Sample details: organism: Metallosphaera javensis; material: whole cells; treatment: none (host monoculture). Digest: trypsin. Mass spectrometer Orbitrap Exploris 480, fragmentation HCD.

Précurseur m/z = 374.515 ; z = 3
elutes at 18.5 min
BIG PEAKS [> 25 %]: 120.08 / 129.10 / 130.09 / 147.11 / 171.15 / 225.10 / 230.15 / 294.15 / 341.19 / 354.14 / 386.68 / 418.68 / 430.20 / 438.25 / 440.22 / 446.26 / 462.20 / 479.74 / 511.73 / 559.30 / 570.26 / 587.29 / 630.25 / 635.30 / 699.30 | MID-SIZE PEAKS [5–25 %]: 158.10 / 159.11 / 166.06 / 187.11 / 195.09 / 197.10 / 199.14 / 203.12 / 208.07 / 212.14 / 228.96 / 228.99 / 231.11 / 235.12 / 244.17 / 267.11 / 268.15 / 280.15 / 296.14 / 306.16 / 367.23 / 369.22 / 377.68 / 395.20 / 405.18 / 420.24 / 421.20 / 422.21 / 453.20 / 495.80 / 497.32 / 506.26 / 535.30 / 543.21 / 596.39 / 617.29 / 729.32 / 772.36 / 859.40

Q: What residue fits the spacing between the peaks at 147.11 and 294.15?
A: Observed 147.04, residue mass 147.04, matched to methionine (M) with oxidation.

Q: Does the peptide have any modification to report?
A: Yes. Modification list: oxidation on M8.

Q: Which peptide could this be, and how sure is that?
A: VVSHEFEM[+15.9949]K
Posterior probability: 99%

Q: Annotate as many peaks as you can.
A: imm(F) 120.08; y1-H2O 129.10; y1-NH3 130.09; y1 147.11; a2 171.15; b2 199.14; y2-CH4SO 230.15; y2 294.15; int. SHE 354.14; y6-CH4SO++ 386.68; y3-H2O 405.18; y6++ 418.68; y7-CH4SO++ 430.20; y7++ 462.20; y8-CH4SO++ 479.74; y4-CH4SO 506.26; y8++ 511.73; y4 570.26; y5-CH4SO 635.30; y5 699.30; y6-CH4SO 772.36; y7-CH4SO 859.40

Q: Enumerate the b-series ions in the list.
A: b2.

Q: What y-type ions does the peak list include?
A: y1, y2, y4, y5, y6, y7 and y8.

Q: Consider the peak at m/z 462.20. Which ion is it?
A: m/z 462.20, ion y7++, the last 7 residues (SHEFEMK), charge 2+.

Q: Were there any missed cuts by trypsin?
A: Count: 0.